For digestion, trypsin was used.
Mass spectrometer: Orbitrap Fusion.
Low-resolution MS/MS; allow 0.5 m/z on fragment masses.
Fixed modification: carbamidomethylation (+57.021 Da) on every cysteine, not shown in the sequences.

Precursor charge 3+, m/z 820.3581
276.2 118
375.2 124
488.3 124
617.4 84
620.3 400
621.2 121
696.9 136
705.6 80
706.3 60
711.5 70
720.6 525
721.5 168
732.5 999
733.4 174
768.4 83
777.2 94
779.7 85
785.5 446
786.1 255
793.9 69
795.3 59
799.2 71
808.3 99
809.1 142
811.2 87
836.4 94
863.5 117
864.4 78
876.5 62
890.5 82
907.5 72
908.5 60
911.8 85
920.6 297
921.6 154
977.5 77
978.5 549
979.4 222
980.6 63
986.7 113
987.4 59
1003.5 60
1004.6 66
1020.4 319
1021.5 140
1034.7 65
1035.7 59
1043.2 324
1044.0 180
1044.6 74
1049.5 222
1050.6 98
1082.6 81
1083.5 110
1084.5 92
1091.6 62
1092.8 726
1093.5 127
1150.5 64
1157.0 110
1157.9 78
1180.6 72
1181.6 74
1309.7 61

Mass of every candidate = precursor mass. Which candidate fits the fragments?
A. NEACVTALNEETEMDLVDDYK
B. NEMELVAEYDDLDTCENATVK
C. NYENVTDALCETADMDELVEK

Answer: C (NYENVTDALCETADMDELVEK). Matched b and y ions stand at 0 for A, 8 for B and 20 for C.

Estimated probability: 99%
Fragment matches: y2 (276.2) | y3 (375.2) | y4 (488.3) | y5 (617.4) | y7 (863.5) | y8 (978.5) | y9 (1049.5) | y10 (1150.5) | y12^2+ (720.6) | y13^2+ (777.2) | y16^2+ (920.6) | y19^2+ (1091.6) | b5 (620.3) | b7 (836.4) | b8 (907.5) | b9 (1020.4) | b10 (1180.6) | b11 (1309.7) | b17^2+ (986.7) | b18^2+ (1043.2) | b19^2+ (1092.8) | b20^2+ (1157.0) | y12-H2O^2+ (711.5) | y19-H2O^2+ (1082.6) | b9-NH3 (1003.5) | b12-H2O^2+ (696.9) | b17-H2O^2+ (977.5) | y6 or b13-H2O^2+ (732.5) | b5 13C (621.2) | y8 13C (979.4) | b9 13C (1021.5) | y9 13C (1050.6)